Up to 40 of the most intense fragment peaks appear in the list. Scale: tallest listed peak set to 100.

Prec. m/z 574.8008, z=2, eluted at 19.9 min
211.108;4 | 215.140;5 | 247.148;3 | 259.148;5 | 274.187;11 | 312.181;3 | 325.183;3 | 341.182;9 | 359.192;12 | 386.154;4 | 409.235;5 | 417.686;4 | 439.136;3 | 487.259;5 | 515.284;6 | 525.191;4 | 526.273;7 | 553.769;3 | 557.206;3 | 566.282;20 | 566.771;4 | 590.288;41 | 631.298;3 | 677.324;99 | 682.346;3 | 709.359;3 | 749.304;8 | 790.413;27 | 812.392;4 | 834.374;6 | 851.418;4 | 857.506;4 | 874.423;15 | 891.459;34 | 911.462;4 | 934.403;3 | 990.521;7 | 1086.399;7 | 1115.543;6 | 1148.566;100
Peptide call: SAVTLSGSGDVR (99%)
Molecular formula: C46H81N15O19
Monoisotopic mass: 1147.5833 Da
Matched intensity: 56%
Bond coverage: 6 of 11
Precursor neutral mass: 1147.587 Da
Labelled peaks:
- 677.324: y7
- 590.288: y6
- 891.459: y9
- 790.413: y8
- 566.282: precursor-NH3++
- 874.423: y9-NH3
- 359.192: b4
- 274.187: y2
- 341.182: b4-H2O
- 990.521: y10
- 215.140: int TL

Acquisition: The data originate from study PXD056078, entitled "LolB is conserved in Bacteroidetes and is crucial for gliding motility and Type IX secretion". The sample is from Flavobacterium johnsoniae. Peptides were produced with trypsin as the protease. The instrument was timsTOF Pro.